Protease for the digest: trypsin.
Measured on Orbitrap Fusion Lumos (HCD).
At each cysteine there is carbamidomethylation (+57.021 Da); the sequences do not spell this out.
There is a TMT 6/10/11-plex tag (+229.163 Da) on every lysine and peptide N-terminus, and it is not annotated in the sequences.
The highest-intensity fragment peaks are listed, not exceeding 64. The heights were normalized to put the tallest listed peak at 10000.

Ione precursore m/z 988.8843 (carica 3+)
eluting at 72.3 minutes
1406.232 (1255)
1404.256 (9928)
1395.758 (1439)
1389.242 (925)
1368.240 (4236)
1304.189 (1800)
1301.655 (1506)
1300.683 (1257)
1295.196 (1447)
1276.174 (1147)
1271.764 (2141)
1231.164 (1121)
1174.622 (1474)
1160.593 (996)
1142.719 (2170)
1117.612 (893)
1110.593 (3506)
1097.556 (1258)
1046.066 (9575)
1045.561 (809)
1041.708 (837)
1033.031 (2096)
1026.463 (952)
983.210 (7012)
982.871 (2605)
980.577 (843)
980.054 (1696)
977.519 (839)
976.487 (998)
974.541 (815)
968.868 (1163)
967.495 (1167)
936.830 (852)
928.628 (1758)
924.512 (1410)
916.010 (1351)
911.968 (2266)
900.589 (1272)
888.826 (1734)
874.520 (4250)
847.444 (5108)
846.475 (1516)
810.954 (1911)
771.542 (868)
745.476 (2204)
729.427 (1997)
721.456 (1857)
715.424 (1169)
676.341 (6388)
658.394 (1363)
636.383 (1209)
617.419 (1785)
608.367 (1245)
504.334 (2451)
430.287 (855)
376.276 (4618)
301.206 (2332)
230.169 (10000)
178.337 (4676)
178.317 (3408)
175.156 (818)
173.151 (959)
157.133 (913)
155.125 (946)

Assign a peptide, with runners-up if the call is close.
AIKELEEWYARQDEQLQK 0.99

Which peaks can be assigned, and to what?
230.17: cleaved tag, 301.21: b1, 376.28: y1, 504.33: y2, 617.42: y3, 636.38: b7++, 729.43: b8++, 745.48: y4, 771.54: b3, 810.95: b9++, 846.48: b10++, 847.44: y11++, 874.52: y5, 900.59: b4, 911.97: y12++, 916.01: b11-NH3++, 924.51: b11++, 967.50: y13-H2O++, 976.49: y13++, 980.05: b12-NH3++, 982.87: p-H2O+++, 983.21: p-NH3+++, 1033.03: y14++, 1046.07: b13++, 1097.56: y15++, 1110.59: b14++, 1117.61: y7, 1142.72: b6, 1174.62: b15++, 1231.16: b16++, 1271.76: b7, 1276.17: y16++, 1295.20: b17++

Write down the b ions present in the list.
b1, b3, b4, b6, b7, b8, b9, b10, b11, b13, b14, b15, b16 and b17.